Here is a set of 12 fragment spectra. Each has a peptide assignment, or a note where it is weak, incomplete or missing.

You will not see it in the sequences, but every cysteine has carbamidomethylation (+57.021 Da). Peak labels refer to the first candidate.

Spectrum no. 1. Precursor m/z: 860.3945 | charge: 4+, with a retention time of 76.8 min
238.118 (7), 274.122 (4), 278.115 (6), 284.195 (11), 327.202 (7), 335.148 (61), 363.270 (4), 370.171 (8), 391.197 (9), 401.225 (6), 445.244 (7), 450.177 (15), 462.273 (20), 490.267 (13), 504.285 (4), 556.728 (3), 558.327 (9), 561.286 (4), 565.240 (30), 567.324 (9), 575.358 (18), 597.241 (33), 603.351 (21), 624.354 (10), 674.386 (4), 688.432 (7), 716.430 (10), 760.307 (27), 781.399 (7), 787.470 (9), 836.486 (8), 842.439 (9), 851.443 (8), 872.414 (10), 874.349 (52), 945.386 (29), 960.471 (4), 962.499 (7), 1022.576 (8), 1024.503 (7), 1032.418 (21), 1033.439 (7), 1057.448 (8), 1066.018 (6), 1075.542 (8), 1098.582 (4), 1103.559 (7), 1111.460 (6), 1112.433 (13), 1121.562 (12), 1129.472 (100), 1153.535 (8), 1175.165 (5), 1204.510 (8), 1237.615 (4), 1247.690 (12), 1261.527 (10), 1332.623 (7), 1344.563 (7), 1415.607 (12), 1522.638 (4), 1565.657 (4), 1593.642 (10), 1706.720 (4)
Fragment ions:
- y2+, 335.148
- y3+, 450.177
- y4+, 597.241
- y5+, 760.307
- y6+, 874.349
- y7+, 945.386
- y8+, 1032.418
- y9+, 1129.472
- y9++, 565.240
- b5+, 490.267
- b6+, 603.351
- b7+, 716.430
- b8+, 787.470
- b12+, 1237.615
- b18++, 960.471
- b19++, 1024.503
- y9-H2O+, 1111.460
- y9-NH3+, 1112.433
- y9-NH3++, 556.728
- b20-H2O++, 1066.018
- a5+, 462.273
- a6+, 575.358
- int. NY, 278.115
- int. GLL, 284.195
- int. GVGL, 327.202
- int. PSAN, 370.171
Best candidate: YGVGLLIAGYDDMGPHIFQTCPSANYFDCR picked at isotope +1 - 0.90
Modified residues: only the fixed ones
Intensity explained: 66%
Protein's organism: Homo sapiens

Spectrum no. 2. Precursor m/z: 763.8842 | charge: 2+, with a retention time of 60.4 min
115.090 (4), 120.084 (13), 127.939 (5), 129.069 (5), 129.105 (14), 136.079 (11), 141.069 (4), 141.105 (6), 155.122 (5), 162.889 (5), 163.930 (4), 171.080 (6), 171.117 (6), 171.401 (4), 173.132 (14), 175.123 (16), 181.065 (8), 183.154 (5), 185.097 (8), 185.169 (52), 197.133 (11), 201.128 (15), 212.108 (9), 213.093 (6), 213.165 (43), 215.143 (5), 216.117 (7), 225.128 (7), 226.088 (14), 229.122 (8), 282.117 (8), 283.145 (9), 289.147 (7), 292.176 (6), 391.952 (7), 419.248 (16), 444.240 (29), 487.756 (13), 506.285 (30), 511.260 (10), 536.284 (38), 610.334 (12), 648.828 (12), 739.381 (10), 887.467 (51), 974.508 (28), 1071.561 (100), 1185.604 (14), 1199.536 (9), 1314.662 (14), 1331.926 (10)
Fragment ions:
- y3+, 419.248
- y7+, 887.467
- b9++, 511.260
- imm. F, 120.084
Best candidate: VLENPSPFHSPFR - 0.90
Modified residues: none
Mass error: -9.1 ppm
Intensity explained: 12%
Protein's organism: Homo sapiens

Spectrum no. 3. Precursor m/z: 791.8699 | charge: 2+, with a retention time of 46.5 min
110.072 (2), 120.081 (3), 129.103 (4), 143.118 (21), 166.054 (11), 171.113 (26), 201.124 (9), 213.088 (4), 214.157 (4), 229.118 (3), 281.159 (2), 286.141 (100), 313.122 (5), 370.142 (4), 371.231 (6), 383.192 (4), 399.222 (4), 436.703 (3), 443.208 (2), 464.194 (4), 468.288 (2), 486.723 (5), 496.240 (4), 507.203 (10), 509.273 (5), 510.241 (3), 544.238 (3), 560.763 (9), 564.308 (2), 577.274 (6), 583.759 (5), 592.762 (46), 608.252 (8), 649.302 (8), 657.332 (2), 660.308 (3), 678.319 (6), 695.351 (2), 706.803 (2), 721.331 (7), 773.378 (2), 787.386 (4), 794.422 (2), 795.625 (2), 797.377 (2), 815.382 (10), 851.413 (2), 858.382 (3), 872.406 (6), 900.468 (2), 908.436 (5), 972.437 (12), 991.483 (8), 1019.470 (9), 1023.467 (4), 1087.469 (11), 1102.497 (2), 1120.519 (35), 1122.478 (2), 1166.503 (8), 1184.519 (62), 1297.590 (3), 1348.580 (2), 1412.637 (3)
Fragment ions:
- y1+, 166.054
- y2+, 313.122
- y3+, 370.142
- y4+, 507.203
- y5+, 608.252
- y6+, 721.331
- y7+, 858.382
- y9+, 972.437
- y9++, 486.723
- y10+, 1087.469
- y10++, 544.238
- y11+, 1184.519
- y11++, 592.762
- y12+, 1297.590
- y12++, 649.302
- y13+, 1412.637
- b2+, 171.113
- b3+, 286.141
- b4+, 399.222
- y4-CH4SO+, 443.208
- y8-CH4SO+, 851.413
- y9-CH4SO+, 908.436
- y10-CH4SO+, 1023.467
- y11-CH4SO+, 1120.519
- y11-H2O+, 1166.503
- y11-CH4SO++, 560.763
- y11-H2O++, 583.759
- a2+, 143.118
- a4+, 371.231
- int. LD-CO, 201.124
- int. PD, 213.088
- int. LD, 229.118
- int. LPDG, 383.192
- int. PDGGHL, 577.274
- imm. H, 110.072
- imm. F, 120.081
Best candidate: GLDLPDGGHLTHGFM(+15.99) - 0.55 / GLDLPDGGHLTHGYM - 0.35
More than one peptide fits the precursor and some of the fragments.

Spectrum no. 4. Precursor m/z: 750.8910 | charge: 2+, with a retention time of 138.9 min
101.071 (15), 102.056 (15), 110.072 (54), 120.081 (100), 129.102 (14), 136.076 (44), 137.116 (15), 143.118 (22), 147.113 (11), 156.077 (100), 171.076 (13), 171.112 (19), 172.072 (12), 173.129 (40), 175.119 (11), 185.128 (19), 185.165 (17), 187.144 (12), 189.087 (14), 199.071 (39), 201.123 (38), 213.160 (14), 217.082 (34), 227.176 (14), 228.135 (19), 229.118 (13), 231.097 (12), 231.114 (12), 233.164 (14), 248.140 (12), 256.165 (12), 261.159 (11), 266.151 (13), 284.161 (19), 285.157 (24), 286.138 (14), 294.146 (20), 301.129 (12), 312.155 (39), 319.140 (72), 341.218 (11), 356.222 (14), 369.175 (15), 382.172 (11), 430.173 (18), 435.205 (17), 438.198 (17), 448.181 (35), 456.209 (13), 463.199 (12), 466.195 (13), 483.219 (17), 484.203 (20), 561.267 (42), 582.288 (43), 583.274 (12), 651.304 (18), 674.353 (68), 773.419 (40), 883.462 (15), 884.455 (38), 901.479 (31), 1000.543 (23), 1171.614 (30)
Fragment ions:
- y1+, 156.077
- y2+, 319.140
- y3+, 448.181
- y4+, 561.267
- y5+, 674.353
- y6+, 773.419
- y7+, 901.479
- y8+, 1000.543
- y10+, 1171.614
- b2+, 217.082
- y2-H2O+, 301.129
- y3-H2O+, 430.173
- y7-H2O+, 883.462
- y7-NH3+, 884.455
- b2-H2O+, 199.071
- b3-H2O+, 312.155
- b4-H2O+, 369.175
- b5-H2O+, 483.219
- b5-NH3+, 484.203
- b6-H2O+, 582.288
- b6-NH3+, 583.274
- a1+, 102.056
- a2+, 189.087
- int. IG-CO, 143.118
- int. IG, 171.112
- int. GN, 172.072
- int. SI-CO, 173.129
- int. VL-CO, 185.165
- int. SI, 201.123
- int. VL, 213.160
- int. LL, 227.176
- int. VQ, 228.135
- int. IGN, 285.157
- int. QVL, 341.218
- imm. Q, 101.071
- imm. H, 110.072
- imm. Y, 136.076
Best candidate: ESIGNVQVLLEYH - 0.99
Modified residues: none
Mass error: +3.6 ppm
Intensity explained: 71%
Protein's organism: Homo sapiens

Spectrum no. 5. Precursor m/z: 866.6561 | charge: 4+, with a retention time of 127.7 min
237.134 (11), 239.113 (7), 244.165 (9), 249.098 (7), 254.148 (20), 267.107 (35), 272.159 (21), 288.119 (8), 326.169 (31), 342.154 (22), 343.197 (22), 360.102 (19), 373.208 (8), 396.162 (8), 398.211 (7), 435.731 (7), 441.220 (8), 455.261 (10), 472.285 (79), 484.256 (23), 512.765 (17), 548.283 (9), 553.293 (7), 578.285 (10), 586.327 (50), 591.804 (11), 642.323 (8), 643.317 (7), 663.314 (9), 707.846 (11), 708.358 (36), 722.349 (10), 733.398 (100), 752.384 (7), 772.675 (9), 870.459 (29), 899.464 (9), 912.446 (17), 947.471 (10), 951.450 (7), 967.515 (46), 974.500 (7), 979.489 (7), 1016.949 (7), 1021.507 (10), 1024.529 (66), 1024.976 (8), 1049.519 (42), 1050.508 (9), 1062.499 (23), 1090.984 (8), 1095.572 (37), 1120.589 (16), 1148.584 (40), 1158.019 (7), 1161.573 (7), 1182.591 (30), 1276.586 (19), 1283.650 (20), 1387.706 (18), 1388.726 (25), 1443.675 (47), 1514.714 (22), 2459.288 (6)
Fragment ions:
- y4+, 472.285
- y5+, 586.327
- y6+, 733.398
- y7+, 870.459
- y7++, 435.731
- y8+, 967.515
- y8++, 484.256
- y9+, 1024.529
- y9++, 512.765
- y10+, 1095.572
- y10++, 548.283
- y11+, 1182.591
- y11++, 591.804
- y12+, 1283.650
- y12++, 642.323
- y13+, 1443.675
- y13++, 722.349
- y18++, 951.450
- b7+, 708.358
- y4-NH3+, 455.261
- b3-H2O+, 326.169
- b9-H2O+, 974.500
- int. HV, 237.134
- int. HE-CO, 239.113
- int. HE-H2O, 249.098
- int. HE, 267.107
- int. TEG, 288.119
- int. HGF, 342.154
- int. GFHV, 441.220
Best candidate: LTEGLHGFHVHEFGDNTAGCTSAGPHFNPLSR picked at isotope +1 - 0.85
Modified residues: only the fixed ones
Intensity explained: 62%
Protein's organism: Homo sapiens

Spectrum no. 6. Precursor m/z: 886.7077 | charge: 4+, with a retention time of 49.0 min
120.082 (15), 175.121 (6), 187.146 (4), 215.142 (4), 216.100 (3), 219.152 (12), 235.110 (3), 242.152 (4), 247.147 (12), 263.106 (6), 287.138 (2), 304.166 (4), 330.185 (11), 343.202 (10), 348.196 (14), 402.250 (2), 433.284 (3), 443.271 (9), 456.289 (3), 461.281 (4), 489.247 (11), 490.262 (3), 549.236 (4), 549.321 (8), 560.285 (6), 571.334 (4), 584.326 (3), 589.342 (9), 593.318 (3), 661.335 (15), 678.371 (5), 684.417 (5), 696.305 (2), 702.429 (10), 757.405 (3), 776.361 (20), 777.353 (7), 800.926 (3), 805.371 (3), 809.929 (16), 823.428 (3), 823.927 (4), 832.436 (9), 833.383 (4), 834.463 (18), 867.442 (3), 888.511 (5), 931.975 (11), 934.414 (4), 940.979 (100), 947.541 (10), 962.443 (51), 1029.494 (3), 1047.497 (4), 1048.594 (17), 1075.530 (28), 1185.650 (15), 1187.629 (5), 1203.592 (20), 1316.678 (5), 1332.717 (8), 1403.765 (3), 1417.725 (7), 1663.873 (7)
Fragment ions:
- y1+, 175.121
- y2+, 304.166
- y4+, 489.247
- y5+, 560.285
- y6+, 661.335
- y7+, 776.361
- y8+, 962.443
- y9+, 1075.530
- y10+, 1203.592
- y11+, 1316.678
- b7+, 832.436
- y2-NH3+, 287.138
- imm. F, 120.082
Best candidate: (+43.01)-TIGVDFRERAVEIDGERIKIQLWDTAGQER - 0.90
Modified residues: carbamylation on the N-terminus
Mass error: -6.0 ppm
Intensity explained: 31%
Protein's organism: Homo sapiens

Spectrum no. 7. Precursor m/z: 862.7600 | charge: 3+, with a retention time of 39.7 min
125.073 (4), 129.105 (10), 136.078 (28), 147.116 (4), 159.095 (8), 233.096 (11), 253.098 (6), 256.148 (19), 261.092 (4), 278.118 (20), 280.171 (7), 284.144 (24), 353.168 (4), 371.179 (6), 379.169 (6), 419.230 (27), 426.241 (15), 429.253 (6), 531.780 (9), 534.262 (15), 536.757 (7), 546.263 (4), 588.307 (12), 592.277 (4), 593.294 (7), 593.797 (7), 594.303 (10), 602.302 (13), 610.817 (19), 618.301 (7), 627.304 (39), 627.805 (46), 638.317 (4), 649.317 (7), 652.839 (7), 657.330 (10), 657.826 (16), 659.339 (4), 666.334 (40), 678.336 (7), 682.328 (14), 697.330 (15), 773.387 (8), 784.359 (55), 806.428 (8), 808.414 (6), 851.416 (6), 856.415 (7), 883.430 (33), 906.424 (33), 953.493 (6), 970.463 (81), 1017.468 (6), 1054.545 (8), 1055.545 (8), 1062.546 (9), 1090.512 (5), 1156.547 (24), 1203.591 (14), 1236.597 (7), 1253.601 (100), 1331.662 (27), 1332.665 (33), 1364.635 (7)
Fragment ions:
- y1+, 147.116
- y5+, 419.230
- y6+, 534.262
- y7+, 697.330
- y8+, 784.359
- y9+, 883.430
- y10+, 970.463
- y11+, 1156.547
- y12+, 1253.601
- y12++, 627.304
- y1-H2O+, 129.105
- y12-H2O++, 618.301
- y13-NH3+, 1364.635
- y13-H2O++, 682.328
- int. HD, 253.098
- int. PW-CO, 256.148
- int. PW, 284.144
- int. PWS-H2O, 353.168
- int. PWS, 371.179
- int. PSLQ, 426.241
- imm. Y, 136.078
- imm. W, 159.095
- y12++ 13C, 627.805
Best candidate: (+42.01)-TKDIRHDPSLQPWSVSYDGGSAK - 0.90
Modified residues: acetylation on the N-terminus
Mass error: +2.8 ppm
Intensity explained: 58%
Protein's organism: Homo sapiens

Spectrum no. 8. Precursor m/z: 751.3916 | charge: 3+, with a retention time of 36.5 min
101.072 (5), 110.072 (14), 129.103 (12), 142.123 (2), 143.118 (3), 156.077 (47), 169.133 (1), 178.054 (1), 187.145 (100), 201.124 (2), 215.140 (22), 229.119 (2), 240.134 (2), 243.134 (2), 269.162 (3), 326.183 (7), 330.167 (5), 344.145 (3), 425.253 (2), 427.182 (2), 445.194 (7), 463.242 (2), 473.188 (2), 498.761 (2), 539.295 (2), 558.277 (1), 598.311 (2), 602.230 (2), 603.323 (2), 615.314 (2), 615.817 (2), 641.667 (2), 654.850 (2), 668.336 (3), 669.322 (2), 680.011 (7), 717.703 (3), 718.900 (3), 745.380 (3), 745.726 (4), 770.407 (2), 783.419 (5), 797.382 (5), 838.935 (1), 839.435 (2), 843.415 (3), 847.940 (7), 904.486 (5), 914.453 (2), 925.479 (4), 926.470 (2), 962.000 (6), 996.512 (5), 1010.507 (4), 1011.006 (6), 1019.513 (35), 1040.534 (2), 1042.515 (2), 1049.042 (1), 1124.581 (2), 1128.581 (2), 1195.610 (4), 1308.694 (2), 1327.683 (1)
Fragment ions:
- y1+, 156.077
- y2+, 269.162
- y3+, 326.183
- y4+, 425.253
- y5+, 539.295
- y6+, 668.336
- y7+, 797.382
- y8+, 925.479
- y8++, 463.242
- y9+, 996.512
- y9++, 498.761
- y10+, 1124.581
- y11+, 1195.610
- y11++, 598.311
- y12+, 1308.694
- y12++, 654.850
- y13++, 718.900
- y14++, 783.419
- y15++, 847.940
- y16++, 904.486
- y17++, 962.000
- y17+++, 641.667
- y18++, 1019.513
- y18+++, 680.011
- y19+++, 717.703
- b2+, 215.140
- b3+, 330.167
- b4+, 445.194
- b5+, 558.277
- b10+, 1128.581
- b12+, 1327.683
- b16++, 914.453
- b19++, 1049.042
- y15-H2O++, 838.935
- y15-NH3++, 839.435
- y18-H2O++, 1010.507
- y18-NH3++, 1011.006
- b4-H2O+, 427.182
- a2+, 187.145
- parent-H2O+++, 745.380
- int. ID-CO, 201.124
- int. ID, 229.119
- int. LE, 243.134
- int. IDD, 344.145
- int. DDLE, 473.188
- imm. Q, 101.072
- imm. H, 110.072
Best candidate: TIDDLEEKLAQAKEENVGLH - 0.99
Modified residues: none
Mass error: +8.8 ppm
Intensity explained: 89%
Protein's organism: Homo sapiens

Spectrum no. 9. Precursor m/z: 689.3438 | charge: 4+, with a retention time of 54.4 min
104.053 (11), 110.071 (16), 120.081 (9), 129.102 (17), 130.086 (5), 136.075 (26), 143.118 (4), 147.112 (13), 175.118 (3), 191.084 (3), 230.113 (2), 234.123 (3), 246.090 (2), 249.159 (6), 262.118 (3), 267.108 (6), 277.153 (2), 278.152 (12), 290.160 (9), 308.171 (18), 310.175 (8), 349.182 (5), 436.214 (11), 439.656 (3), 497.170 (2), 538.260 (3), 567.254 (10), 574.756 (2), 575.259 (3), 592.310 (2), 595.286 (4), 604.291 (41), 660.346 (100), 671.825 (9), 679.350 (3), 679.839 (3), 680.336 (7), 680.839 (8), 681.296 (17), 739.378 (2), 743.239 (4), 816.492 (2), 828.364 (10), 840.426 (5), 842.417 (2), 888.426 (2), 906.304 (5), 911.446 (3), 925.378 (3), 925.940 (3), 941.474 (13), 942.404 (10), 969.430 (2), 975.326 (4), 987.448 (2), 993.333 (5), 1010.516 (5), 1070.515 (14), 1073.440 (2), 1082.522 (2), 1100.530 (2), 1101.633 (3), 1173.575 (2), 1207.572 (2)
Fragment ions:
- y1+, 147.112
- y2+, 278.152
- y5+, 592.310
- y6+, 739.378
- y7+, 840.426
- y8+, 941.474
- y9+, 1070.515
- y10+, 1207.572
- y10++, 604.291
- y17++, 925.940
- y1-H2O+, 129.102
- y1-NH3+, 130.086
- y10-H2O++, 595.286
- y12-H2O++, 680.336
- y16-H2O++, 888.426
- b22-H2O++, 1173.575
- int. GIH, 308.171
- imm. M, 104.053
- imm. H, 110.071
- imm. F, 120.081
- y12-H2O++ 13C, 680.839
Best candidate: AIFQPSFLGIESSGIHETTFNSIMK - 0.90
Modified residues: none
Mass error: -9.9 ppm
Intensity explained: 40%
Protein's organism: Homo sapiens

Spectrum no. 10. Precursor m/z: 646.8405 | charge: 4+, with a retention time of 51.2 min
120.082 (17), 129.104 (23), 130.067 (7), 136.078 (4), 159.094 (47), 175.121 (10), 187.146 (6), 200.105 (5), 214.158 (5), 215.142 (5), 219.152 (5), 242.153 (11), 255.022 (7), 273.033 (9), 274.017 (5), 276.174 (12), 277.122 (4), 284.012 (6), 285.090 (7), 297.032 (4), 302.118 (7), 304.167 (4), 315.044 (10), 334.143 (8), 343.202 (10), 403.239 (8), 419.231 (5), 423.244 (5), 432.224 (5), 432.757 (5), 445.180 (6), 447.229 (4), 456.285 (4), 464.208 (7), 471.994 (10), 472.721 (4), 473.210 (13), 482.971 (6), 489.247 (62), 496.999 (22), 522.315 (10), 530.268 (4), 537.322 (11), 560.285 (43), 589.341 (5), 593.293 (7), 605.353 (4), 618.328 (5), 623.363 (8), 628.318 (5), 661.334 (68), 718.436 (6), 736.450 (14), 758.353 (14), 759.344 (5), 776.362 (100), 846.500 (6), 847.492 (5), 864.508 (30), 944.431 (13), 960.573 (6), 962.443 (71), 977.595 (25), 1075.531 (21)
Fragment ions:
- y1+, 175.121
- y2+, 304.167
- y3+, 432.224
- y4+, 489.247
- y5+, 560.285
- y6+, 661.334
- y7+, 776.362
- y8+, 962.443
- y9+, 1075.531
- b11+++, 423.244
- y7-H2O+, 758.353
- y8-H2O+, 944.431
- y8-H2O++, 472.721
- y8-NH3++, 473.210
- y10-H2O++, 593.293
- b5-H2O++, 276.174
- int. IQ-CO, 214.158
- int. IQ, 242.153
- int. WD, 302.118
- imm. W, 159.094
Best candidate: RAVEIDGERIKIQLWDTAGQER picked at isotope +1 - 0.60 / RAVEIDGERIKIQ(+0.98)LWDTAGQER - 0.30
Either deamidation, or the instrument picked a heavier isotope.
Protein's organism: Homo sapiens

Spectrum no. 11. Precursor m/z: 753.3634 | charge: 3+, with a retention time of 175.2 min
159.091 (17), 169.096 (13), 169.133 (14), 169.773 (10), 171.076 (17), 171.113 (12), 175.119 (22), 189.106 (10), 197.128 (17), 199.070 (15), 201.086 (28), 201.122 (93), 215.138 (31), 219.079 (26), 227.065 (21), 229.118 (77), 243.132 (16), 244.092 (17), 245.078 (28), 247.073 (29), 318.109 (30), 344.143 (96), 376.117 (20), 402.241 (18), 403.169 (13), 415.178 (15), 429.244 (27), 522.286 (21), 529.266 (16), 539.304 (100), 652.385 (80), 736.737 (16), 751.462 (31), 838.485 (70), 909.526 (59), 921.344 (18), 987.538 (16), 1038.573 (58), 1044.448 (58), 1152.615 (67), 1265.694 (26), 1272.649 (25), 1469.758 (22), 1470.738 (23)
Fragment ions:
- y1+, 175.119
- y3+, 402.241
- y4+, 539.304
- y5+, 652.385
- y6+, 751.462
- y7+, 838.485
- y8+, 909.526
- y9+, 1038.573
- y10+, 1152.615
- y11+, 1265.694
- y4-NH3+, 522.286
- int. DMA, 318.109
Best candidate: (+43.01)-EDMAELTCLNEASVLHNLR - 0.90
Modified residues: carbamylation on the N-terminus
Mass error: +9.6 ppm
Intensity explained: 40%

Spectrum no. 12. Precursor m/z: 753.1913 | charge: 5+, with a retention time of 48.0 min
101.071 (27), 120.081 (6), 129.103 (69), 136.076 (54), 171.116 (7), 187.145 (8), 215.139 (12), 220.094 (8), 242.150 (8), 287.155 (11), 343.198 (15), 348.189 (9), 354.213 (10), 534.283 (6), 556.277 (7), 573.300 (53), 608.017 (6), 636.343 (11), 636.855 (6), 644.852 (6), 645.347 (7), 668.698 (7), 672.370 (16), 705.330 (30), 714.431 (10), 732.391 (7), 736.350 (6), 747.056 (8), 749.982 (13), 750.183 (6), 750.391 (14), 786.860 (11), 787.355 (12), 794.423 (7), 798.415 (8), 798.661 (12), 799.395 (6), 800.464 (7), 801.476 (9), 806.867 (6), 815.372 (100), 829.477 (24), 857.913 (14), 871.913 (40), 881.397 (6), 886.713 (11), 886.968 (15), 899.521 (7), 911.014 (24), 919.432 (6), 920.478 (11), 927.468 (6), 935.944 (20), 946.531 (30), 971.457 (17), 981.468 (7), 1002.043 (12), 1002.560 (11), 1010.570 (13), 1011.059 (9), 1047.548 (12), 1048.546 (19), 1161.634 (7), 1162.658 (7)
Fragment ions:
- y2+, 220.094
- y3+, 348.189
- y5+, 573.300
- y5++, 287.155
- y6+, 672.370
- y7+, 800.464
- y8+, 899.521
- y13++, 714.431
- y15++, 829.477
- y16++, 911.014
- y17++, 946.531
- y18++, 1010.570
- b10+, 981.468
- b14++, 705.330
- b15++, 786.860
- b16++, 815.372
- b17++, 871.913
- b18++, 935.944
- b19++, 971.457
- y5-NH3+, 556.277
- y18-NH3++, 1002.043
- b16-NH3++, 806.867
- int. LQ, 242.150
- int. PQK, 354.213
- imm. Q, 101.071
- imm. Y, 136.076
- b15++ 13C, 787.355
Best candidate: GGYKMSGSGRELGEYGLQAYTEVKTVTVKVPQKNS - 0.90
Modified residues: none
Mass error: +2.8 ppm
Intensity explained: 59%
Protein's organism: Homo sapiens

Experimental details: The sample comes from Homo sapiens. Fragmentation was done with HCD.